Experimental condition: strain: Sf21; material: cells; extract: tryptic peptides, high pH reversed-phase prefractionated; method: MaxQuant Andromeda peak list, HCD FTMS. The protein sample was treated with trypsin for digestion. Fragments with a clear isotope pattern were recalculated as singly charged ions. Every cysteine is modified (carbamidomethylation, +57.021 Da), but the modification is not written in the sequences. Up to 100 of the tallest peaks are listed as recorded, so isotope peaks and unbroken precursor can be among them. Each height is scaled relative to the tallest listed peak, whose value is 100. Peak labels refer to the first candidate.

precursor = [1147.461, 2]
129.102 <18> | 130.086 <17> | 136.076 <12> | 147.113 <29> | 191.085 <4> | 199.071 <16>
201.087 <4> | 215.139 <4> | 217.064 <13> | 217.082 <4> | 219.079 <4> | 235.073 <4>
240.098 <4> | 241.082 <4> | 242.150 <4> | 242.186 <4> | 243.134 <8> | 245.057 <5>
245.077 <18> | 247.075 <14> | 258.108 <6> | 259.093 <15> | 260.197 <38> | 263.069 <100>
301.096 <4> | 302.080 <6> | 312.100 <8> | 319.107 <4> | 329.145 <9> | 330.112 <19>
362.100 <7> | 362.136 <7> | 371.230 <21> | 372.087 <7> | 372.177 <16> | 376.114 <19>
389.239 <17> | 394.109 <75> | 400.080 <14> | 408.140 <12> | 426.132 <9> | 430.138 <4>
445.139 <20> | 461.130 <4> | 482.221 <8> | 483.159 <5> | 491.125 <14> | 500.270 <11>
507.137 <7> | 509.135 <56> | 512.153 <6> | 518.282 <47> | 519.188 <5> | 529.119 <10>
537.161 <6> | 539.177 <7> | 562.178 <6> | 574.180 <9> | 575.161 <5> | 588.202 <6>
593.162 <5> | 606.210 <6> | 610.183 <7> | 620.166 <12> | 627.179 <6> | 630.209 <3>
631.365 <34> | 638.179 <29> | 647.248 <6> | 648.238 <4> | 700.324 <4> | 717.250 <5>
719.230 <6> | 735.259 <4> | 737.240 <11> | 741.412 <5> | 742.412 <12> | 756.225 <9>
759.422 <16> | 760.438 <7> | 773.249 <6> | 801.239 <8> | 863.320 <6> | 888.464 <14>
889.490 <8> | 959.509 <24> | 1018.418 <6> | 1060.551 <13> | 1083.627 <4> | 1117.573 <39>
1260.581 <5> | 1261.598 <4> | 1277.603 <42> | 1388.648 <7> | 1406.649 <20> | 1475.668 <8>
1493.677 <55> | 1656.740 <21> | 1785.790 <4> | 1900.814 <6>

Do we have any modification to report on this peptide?
Yes, modified as follows: oxidation on M1.

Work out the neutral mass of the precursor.
Mass (neutral) 2292.907 Da, computed as (m/z − 1.00728) × 2.

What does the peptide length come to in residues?
Residue count: 19.

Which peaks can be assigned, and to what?
129.10 -> y1-H2O, 130.09 -> y1-NH3, 136.08 -> immonium Y, 147.11 -> y1, 199.07 -> b2-CH4SO, 201.09 -> int(AE), 215.14 -> int(IE-CO), 217.08 -> int(SE), 219.08 -> int(DM-CO), 235.07 -> a2, 240.10 -> int(EQ-H2O), 241.08 -> int(EE-H2O), 242.15 -> int(QI), 242.19 -> y2-H2O, 243.13 -> int(IE), 245.06 -> b2-H2O, 245.08 -> int(DE), 247.08 -> int(DM), 258.11 -> int(EQ), 259.09 -> int(EE), 260.20 -> y2, 263.07 -> b2, 301.10 -> int(CGT-H2O), 319.11 -> int(CGT), 329.15 -> int(AEQ), 330.11 -> b3-CH4SO, 362.10 -> int(DMD), 371.23 -> y3-H2O, 372.18 -> int(IEE), 376.11 -> int(MDE), 389.24 -> y3, 394.11 -> b3, 408.14 -> int(DEY), 445.14 -> b4-CH4SO, 491.13 -> b4-H2O, 500.27 -> y4-H2O, 509.14 -> b4, 518.28 -> y4, 539.18 -> int(MDEY), 574.18 -> b5-CH4SO, 610.18 -> a5, 620.17 -> b5-H2O, 631.37 -> y5, 638.18 -> b5, 737.24 -> b6-CH4SO, 741.41 -> y6-H2O, 759.42 -> y6, 773.25 -> a6, 801.24 -> b6, 888.46 -> y7, 959.51 -> y8, 1060.55 -> y9, 1117.57 -> y10, 1260.58 -> y11-NH3, 1277.60 -> y11, 1406.65 -> y12, 1475.67 -> y13-H2O, 1493.68 -> y13, 1656.74 -> y14, 1785.79 -> y15, 1900.81 -> y16

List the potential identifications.
1. M[Oxidation]DMDEYSECGTAEQIEEIK	strong, 90%
2. MDM[Oxidation]DEYSECGTAEQIEEIK	very weak, 5%

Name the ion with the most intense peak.
That's b2 at m/z 263.069, in other words the first 2 residues (MD), charge 1+.

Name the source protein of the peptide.
Hypoxia up-regulated protein 1 (LOC126910758, A0A9R0DNN6, Spodoptera frugiperda), residues 690 to 708 (other genes whose proteins hold it: 1).